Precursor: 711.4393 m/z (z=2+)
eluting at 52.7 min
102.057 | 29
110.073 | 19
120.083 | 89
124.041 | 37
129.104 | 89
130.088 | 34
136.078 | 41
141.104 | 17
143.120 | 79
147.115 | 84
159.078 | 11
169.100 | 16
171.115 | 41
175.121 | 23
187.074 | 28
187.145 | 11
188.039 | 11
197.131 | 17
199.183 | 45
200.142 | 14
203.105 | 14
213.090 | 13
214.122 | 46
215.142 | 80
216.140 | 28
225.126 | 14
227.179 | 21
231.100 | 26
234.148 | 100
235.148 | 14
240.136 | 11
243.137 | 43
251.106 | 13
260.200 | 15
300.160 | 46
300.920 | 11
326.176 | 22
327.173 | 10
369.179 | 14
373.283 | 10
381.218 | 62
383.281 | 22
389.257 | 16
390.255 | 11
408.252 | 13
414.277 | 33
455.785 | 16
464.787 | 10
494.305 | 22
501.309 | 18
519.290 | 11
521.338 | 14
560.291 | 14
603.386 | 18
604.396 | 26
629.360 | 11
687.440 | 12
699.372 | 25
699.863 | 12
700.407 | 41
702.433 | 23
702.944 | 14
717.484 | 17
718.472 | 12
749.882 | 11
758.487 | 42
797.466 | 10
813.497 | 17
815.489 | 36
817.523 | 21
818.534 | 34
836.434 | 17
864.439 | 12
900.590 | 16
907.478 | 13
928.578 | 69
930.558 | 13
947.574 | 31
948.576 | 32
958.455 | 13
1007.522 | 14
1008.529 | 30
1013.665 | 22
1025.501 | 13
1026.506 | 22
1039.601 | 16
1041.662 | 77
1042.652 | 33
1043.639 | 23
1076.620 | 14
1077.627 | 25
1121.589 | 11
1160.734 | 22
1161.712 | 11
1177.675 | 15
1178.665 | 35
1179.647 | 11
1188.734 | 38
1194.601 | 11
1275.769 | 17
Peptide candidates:
1. LLRPAYTILFSK | 0.99
Modified residues: none; Molecular formula: C69H112N16O16; Precursor error: +13.9 ppm; Matched intensity: 40%; Order not fixed by the main ion series: P4-T7
Annotated peaks:
  234.148 y2
  120.083 imm(F)
  129.104 y1-H2O
  147.115 y1
  1041.662 b9
  928.578 b8
  381.218 y3
  199.183 a2
  136.078 imm(Y)
  1188.734 b10
  815.489 b7
  1178.665 y10-NH3
  130.088 y1-NH3
  216.140 y2-H2O
  702.433 p-H2O++
  1160.734 a10
  1013.665 a9
  494.305 y4
  383.281 b3
  227.179 b2
  1275.769 b11
  455.785 b8-H2O++
  1039.601 y9
  521.338 b9++
  408.252 b7++
  464.787 b8++

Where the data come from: Experimental condition: material: bacterial cells; medium: meat simulation medium; time: exponential growth phase. Proteins were proteolysed with trypsin. The instrument was Q Exactive HF-X, and the fragmentation method was HCD.